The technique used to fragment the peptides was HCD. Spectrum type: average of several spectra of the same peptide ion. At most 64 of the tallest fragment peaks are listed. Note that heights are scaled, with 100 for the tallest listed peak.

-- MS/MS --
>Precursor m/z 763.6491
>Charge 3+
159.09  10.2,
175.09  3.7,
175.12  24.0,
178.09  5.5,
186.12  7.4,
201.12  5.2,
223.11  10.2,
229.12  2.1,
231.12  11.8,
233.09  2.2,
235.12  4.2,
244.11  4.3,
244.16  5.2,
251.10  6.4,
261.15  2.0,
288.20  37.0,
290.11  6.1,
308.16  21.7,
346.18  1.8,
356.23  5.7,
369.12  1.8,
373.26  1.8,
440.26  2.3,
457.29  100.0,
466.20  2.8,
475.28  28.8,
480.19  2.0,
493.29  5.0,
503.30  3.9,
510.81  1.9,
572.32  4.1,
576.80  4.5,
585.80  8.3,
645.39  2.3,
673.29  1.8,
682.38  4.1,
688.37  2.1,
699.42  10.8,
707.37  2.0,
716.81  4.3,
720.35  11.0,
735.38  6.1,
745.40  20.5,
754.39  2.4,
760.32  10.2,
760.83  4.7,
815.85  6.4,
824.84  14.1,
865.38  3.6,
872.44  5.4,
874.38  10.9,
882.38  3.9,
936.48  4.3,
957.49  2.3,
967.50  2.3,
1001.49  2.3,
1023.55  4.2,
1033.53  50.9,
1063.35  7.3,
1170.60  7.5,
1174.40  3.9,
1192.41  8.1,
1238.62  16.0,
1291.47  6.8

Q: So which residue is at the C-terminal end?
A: It is arginine (R).

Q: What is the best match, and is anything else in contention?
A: YSGW[+47.9847]VESSDNDEHYDPGKR [0.99]

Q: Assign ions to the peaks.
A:
175.12 → y1 +R
457.29 → y4 +PGK
572.32 → y5 +D
735.38 → y6 +Y
872.44 → y7 +H
1001.49 → y8 +E
673.29 → y11^2+ +DND
716.81 → y12^2+ +S
760.32 → y13^2+ +S
824.84 → y14^2+ +E
874.38 → y15^2+ +V
251.10 → b2 +YS
440.26 → y4-NH3
815.85 → y14-H2O^2+
865.38 → y15-H2O^2+
233.09 → b2-H2O
290.11 → b3-H2O
223.11 → a2
159.09 → imm. W
760.83 → y13^2+ isotope

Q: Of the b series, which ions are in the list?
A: b2.

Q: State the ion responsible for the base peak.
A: Assignment for m/z 457.29: y4, i.e. the last 4 residues (PGKR), charge 1+.

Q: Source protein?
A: Protease 7 (ompT, P09169), residues 220 to 238.

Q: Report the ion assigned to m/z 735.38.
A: The signal at m/z 735.38 corresponds to y6, namely the last 6 residues (YDPGKR), charge 1+.